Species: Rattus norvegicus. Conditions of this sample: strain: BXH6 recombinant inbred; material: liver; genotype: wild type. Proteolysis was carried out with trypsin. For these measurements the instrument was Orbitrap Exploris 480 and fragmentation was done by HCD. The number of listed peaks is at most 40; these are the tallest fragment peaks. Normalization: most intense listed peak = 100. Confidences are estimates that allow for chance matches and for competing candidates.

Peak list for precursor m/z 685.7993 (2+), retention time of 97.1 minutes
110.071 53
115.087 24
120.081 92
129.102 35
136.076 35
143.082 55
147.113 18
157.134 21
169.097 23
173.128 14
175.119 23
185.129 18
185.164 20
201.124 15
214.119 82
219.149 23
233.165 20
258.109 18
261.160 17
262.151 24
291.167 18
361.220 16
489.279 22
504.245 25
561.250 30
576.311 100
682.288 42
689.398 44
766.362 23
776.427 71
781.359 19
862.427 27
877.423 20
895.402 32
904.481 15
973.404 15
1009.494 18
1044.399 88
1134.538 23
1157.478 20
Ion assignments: 147.11 y1; 291.17 y3; 682.29 y6; 781.36 y7; 895.40 y8; 1044.40 y9; 1157.48 y10; 143.08 b2; 214.12 b3; 129.10 y1-H2O; 115.09 a2
Proposed peptide: AAALC[Methylthio]NVC[Methylthio]ELSGK, probability 0.99
Formula: C54H95N15O18S4
Share of listed intensity explained: 33%
Source protein: Trafficking protein particle complex subunit 11 (Trappc11, D3ZHI8)
Residues: 158-170
Residues the ladder does not order: C8-L10, S11-G12